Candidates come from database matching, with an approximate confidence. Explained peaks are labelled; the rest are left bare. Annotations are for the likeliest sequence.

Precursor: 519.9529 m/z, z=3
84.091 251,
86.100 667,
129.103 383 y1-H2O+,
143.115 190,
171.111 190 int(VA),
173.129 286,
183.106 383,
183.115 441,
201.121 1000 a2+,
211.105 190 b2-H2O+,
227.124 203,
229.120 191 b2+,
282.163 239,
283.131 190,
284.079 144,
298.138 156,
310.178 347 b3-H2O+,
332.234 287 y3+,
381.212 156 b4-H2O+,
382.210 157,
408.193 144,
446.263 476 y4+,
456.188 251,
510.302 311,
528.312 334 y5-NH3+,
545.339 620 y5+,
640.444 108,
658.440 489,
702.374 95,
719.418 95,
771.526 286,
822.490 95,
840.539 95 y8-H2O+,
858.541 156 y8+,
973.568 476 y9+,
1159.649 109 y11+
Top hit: EVVAGEDSLIVNGKK
Assignment confidence: very high
Chemical formula: C67H116N18O24 | Calculated mass: 1556.8410 Da | Matched intensity: 49% | Bond coverage: 7 of 14 | Protein match: Glyceraldehyde-3-phosphate dehydrogenase 2 (gapB, O34425) | Protein positions: 57-71 | Species: Bacillus subtilis | Measured neutral mass: 1556.837 Da

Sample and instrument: The sample was obtained from Bacillus subtilis. Sample conditions: extract: phosphopeptide enrichment. The digest was prepared with trypsin. Recorded on TripleTOF 5600.